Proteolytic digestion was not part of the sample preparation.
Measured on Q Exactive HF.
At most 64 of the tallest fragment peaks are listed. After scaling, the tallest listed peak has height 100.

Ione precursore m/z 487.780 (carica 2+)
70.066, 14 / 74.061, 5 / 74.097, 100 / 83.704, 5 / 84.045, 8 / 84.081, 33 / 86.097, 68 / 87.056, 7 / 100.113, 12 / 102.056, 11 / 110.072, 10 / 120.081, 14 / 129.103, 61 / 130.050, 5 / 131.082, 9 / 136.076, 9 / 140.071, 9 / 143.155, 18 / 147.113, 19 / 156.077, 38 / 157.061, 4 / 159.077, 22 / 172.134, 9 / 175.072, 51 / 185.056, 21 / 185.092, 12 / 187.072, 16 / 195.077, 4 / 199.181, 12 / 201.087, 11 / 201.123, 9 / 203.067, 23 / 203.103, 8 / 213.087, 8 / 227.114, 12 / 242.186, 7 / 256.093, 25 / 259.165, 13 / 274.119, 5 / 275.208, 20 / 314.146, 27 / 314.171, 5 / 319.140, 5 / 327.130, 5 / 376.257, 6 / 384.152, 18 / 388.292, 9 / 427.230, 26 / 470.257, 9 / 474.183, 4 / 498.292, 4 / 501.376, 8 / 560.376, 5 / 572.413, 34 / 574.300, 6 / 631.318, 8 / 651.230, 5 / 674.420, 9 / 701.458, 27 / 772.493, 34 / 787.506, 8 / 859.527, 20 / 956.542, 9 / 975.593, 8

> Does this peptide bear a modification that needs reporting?
None to report.

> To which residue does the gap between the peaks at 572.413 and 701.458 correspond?
The spacing comes out at 129.045. That corresponds to glutamate (E), residue mass 129.043.

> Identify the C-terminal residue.
Lysine [K].

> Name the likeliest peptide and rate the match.
DSAEALLKK - near certain, 99%

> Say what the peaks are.
86.097 immonium L/I, 129.103 y1-H2O, 175.072 a2, 572.413 y5, 772.493 y7, 84.081 immonium K-NH3, 701.458 y6, 256.093 b3-H2O, 203.067 b2, 185.056 b2-H2O, 275.208 y2, 859.527 y8, 147.113 y1, 102.056 immonium E, 388.292 y3, 501.376 y4, 84.045 immonium E-H2O, 314.171 internal EAL, 474.183 b5